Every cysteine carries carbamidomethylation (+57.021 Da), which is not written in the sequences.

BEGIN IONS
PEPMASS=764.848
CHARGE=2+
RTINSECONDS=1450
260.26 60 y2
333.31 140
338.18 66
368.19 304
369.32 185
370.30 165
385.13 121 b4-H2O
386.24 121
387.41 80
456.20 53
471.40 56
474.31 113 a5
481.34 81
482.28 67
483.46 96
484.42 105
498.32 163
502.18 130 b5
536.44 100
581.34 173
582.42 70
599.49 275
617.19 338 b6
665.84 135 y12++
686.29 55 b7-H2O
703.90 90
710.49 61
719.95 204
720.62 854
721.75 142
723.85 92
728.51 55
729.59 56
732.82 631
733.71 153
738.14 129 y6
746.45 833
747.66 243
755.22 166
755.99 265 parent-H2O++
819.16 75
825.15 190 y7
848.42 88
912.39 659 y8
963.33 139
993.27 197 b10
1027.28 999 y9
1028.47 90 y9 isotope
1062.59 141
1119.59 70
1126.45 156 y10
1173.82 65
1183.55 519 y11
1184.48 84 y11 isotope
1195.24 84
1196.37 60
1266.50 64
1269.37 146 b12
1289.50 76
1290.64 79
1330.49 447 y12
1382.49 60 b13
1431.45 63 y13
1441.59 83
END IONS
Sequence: PTFGVDSSSDM[Oxidation]ELK
Estimated confidence: confident, 99%
Modifications: oxidation on M11
Molecular formula: C64H101N15O26S
Calculated monoisotopic mass: 1527.6763 Da
Matched intensity: 42%
Protein's organism: Anaerotignum neopropionicum
Observed mass: 1527.681 Da
Peptide ends: one end was not made by the enzyme
Residues whose order the peaks leave open: S9-D10, M11-E12

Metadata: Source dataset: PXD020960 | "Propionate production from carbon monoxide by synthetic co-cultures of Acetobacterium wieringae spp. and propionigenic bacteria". Organisms in this study: Acetobacterium wieringae and Anaerotignum neopropionicum DSM 3847. Conditions of this sample: strain: Acetobacterium wieringae strain JM + Anaerotignum neopropionicum DSM 3847; material: cell pellet; treatment: carbon monoxide with 20 mM acetate; medium: basal medium with 1 mM formate, 0.1 g/L yeast extract, 20 mM acetate, CO/N2/CO2 (50:30:20) headspace; time: day 15; extract: SDS lysate, in-gel trypsin digest; fraction: gel slice 1. Proteolysis was carried out with trypsin. Spectra from LTQ Orbitrap, fragmentation method CID. The fragment scans are low resolution (about ±0.5 m/z).